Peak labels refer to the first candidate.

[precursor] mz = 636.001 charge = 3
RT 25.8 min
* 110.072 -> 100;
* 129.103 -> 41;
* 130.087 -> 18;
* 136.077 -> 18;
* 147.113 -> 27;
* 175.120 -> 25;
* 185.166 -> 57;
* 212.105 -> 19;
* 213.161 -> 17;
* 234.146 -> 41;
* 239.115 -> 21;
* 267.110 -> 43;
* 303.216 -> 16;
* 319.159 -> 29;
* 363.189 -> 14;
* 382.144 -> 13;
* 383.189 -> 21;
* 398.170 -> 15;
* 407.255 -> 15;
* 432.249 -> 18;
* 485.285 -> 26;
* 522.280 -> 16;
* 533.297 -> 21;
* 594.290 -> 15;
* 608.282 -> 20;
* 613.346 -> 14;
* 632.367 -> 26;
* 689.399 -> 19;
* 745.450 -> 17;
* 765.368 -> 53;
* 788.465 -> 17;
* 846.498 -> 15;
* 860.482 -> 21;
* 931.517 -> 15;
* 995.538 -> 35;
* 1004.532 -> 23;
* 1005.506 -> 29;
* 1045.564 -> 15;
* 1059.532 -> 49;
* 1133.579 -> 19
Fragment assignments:
147.113  y1 +K
319.159  y3 +GD
432.249  y4 +I
533.297  y5 +T
632.367  y6 +V
745.450  y7 +I
860.482  y8 +D
931.517  y9 +A
1045.564  y10 +N
407.255  b3 +RHL
129.103  y1-H2O
130.087  y1-NH3
398.170  internal-PNAD
110.072  imm H
Likeliest peptide: RHLNDQPNADIVTIGDK
Conf.: confident
Modifications: none
Elemental formula: C80H132N26O28
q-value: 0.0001
Source protein: ATP synthase subunit gamma, mitochondrial (ATP3, P38077)
Stretches of unproven order: R1-L3, N4-P7, G15-D16

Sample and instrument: Sample organism: Saccharomyces cerevisiae. The sample: material: mitochondria; genotype: fmp40 deletion; method: Orbitrap Exploris 480, DDA positive mode. The sample was digested using trypsin. MS/MS fragmentation: HCD.